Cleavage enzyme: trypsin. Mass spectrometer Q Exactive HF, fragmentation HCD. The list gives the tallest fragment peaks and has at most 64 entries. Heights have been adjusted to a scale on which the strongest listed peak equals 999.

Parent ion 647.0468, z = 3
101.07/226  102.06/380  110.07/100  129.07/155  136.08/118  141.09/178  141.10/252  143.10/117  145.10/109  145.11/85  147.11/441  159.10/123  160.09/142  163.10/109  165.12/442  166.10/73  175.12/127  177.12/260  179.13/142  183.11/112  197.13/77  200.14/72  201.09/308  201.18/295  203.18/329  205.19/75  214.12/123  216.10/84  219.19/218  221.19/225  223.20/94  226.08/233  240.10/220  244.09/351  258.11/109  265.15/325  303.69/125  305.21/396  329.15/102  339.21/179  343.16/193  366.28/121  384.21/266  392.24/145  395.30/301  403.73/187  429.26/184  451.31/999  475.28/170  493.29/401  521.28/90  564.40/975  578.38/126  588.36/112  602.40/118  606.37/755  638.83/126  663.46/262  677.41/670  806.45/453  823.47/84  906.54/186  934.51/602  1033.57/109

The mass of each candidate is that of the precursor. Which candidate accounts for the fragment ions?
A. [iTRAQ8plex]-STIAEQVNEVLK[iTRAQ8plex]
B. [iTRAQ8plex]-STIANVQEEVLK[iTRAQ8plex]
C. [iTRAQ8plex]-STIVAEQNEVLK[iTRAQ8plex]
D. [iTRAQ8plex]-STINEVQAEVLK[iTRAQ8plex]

The answer is A. Matched b and y ions by option: 11 for A, 7 for B, 8 for C and 6 for D.

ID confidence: confident, 99%
Marked peaks:
mz,ion
451.31,y1
564.40,y2
663.46,y3
906.54,y5
392.24,b1
493.29,b2
606.37,b3
677.41,b4
806.45,b5
934.51,b6
1033.57,b7
475.28,b2-H2O
588.36,b3-H2O
578.38,a3
329.15,AEQ internal
343.16,VNE internal
101.07,imm Q
102.06,imm E
305.21,whole tag